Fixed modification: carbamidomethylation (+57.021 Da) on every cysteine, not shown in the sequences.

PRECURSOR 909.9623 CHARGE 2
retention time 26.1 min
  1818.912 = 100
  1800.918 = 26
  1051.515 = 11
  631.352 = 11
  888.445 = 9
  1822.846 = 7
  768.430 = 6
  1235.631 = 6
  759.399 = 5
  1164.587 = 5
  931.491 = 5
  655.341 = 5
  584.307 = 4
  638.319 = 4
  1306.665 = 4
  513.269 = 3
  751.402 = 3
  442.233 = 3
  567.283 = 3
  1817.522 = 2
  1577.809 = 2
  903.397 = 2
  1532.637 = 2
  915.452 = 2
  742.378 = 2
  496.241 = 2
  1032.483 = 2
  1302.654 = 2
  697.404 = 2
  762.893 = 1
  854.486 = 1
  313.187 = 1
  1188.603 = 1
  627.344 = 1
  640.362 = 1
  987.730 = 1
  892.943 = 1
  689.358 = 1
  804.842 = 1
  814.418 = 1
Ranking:
  QIAEAAALYEQGGQIEK - 99%
Modifications: none; Error: -3.2 ppm; Explained intensity: 39%; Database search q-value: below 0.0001; Measured neutral mass: 1817.910 Da
Matched peaks: y6 = 631.352 | y7 = 759.399 | y8 = 888.445 | y9 = 1051.515 | y10 = 1164.587 | y11 = 1235.631 | y12 = 1306.665 | y13++ = 689.358 | y15 = 1577.809 | b3 = 313.187 | b4 = 442.233 | b5 = 513.269 | b6 = 584.307 | b7 = 655.341 | b8 = 768.430 | b9 = 931.491 | b11 = 1188.603 | b13 = 1302.654 | y7-NH3 = 742.378 | b5-NH3 = 496.241 | b6-NH3 = 567.283 | b7-NH3 = 638.319 | b8-NH3 = 751.402

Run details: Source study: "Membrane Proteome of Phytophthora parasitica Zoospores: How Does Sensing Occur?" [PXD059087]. The sample material stems from Phytophthora nicotianae. Experimental condition: material: zoospore flagella membrane fraction; time: zoospore stage; medium: V8 liquid medium, then 2% water agar for 7 days, zoospores released in water; extract: membrane-enriched (Mem-PER), SDS-PAGE gel band in-gel tryptic digest. The peptides result from digestion with trypsin. Instrument used: timsTOF Pro.